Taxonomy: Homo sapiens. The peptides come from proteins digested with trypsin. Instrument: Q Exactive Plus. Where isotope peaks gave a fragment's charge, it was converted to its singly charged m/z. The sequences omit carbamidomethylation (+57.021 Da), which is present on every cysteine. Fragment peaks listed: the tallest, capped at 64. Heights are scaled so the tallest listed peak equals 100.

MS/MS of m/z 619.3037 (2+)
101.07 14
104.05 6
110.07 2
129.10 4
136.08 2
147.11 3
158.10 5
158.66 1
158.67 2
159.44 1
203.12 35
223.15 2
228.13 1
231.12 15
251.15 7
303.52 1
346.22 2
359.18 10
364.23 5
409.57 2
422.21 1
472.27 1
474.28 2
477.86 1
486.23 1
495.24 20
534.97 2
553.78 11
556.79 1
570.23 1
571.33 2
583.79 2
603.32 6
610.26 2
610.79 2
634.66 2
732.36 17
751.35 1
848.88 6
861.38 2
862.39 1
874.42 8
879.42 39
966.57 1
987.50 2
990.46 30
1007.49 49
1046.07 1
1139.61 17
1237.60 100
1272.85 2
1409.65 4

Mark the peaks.
y1 = 147.11, y4 = 474.28, y5 = 603.32, y6 = 732.36, y7 = 879.42, y8 = 1007.49, y9^2 = 553.78, b2 = 231.12, b3 = 359.18, y1-H2O = 129.10, y7-NH3 = 862.39, y8-NH3 = 990.46, y8-H2O^2 = 495.24, a2 = 203.12, parent-NH3^2 = 610.79, parent = 1237.60, int. VQ = 228.13, Q immonium = 101.07, M immonium = 104.05

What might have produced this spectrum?
MVQFEENGRK - 99%

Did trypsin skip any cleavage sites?
Total missed: 1 (after R9).

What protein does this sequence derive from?
T-complex protein 1 subunit gamma (CCT3, P49368), residues 182 to 191.